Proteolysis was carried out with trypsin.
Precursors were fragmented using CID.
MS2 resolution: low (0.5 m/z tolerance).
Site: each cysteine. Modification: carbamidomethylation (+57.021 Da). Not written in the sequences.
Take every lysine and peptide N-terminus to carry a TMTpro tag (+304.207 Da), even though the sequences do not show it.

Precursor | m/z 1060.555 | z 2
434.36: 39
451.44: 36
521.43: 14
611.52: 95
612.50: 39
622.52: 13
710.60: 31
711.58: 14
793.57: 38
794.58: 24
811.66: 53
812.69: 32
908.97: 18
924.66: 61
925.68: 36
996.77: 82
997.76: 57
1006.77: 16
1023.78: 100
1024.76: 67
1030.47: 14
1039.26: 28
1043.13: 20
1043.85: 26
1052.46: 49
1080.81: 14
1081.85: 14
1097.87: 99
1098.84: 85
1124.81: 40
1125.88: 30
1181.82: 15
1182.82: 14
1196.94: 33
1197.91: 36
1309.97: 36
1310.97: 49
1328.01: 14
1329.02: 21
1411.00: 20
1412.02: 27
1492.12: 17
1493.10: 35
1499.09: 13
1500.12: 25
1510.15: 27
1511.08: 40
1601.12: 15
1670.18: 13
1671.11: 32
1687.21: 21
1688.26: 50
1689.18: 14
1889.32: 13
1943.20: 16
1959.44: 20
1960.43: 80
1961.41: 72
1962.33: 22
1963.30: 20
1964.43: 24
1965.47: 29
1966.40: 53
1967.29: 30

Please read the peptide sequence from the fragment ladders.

The precursor is at m/z 1060.555, its charge is 2+, and its neutral mass is 2119.095 Da.

From a start of water plus a proton (19.018), the y ions read from the C-terminal end:
y1 451.44: +432.42 = K(+304.21)
y2 611.52: +160.08 = C(+57.02)
y3 710.60: +99.08 = V
y4 811.66: +101.06 = T
y6 996.77: +185.11 = possibly A + N, or G + Q (order not shown)
y7 1097.87: +101.10 = T
y8 1196.94: +99.07 = V
y9 1328.01: +131.07 = M
y11 1499.09: +171.08 = possibly G + N (order not shown)
y13 1687.21: +188.12 = possibly G + M, or S + T (order not shown)
From the last y ion up to MH+: 432.89 = E with the terminal +304.21

b ladder, read from the N-terminal end, beginning with a proton (1.007):
b1 434.36: +433.35 = E with the terminal +304.21
b2 521.43: +87.07 = S
b3 622.52: +101.09 = T
b5 793.57: +171.05 = possibly G + N (order not shown)
b6 924.66: +131.09 = M
b7 1023.78: +99.12 = V
b8 1124.81: +101.03 = T
b9 1181.82: +57.01 = G
b10 1309.97: +128.15 = Q
b11 1411.00: +101.03 = T
b12 1510.15: +99.15 = V
b13 1670.18: +160.03 = C(+57.02)
The whole peptide (MH+ - H2O) lies 431.91 above the last b ion, matching K(+304.21)

The steps fix EST<171.05>MVTGQTVCK, where a mass stands for residues that they leave open.

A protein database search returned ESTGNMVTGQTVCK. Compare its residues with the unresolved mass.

GN accounts for the 171.05 gap (calc. 171.064).
Whole peptide: calculated 2119.090 Da, measured 2119.095.

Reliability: 0.99
Peaks accounted for: 1023.78 (b(7)), 1097.87 (y(7)), 611.52 (y(2)), 1098.84 (y(7)+i), 996.77 (y(6)), 1024.76 (b(7)+i), 924.66 (b(6)), 997.76 (y(6)+i), 811.66 (y(4)), 1124.81 (b(8)), 434.36 (b(1)), 612.50 (y(2)+i), 793.57 (b(5)), 1309.97 (b(10)), 925.68 (b(6)+i), 451.44 (y(1)), 1196.94 (y(8)), 812.69 (y(4)+i), 710.60 (y(3)), 1125.88 (b(8)+i), 1510.15 (b(12)), 794.58 (b(5)+i), 1687.21 (y(13)), 1411.00 (b(11)), 1492.12 (b(12)-H2O), 1006.77 (b(7)-NH3), 1181.82 (b(9)), 1328.01 (y(9)), 521.43 (b(2)), 711.58 (y(3)+i), 1080.81 (y(7)-NH3), 1182.82 (b(9)+i), 622.52 (b(3)), 1499.09 (y(11)), 1670.18 (b(13))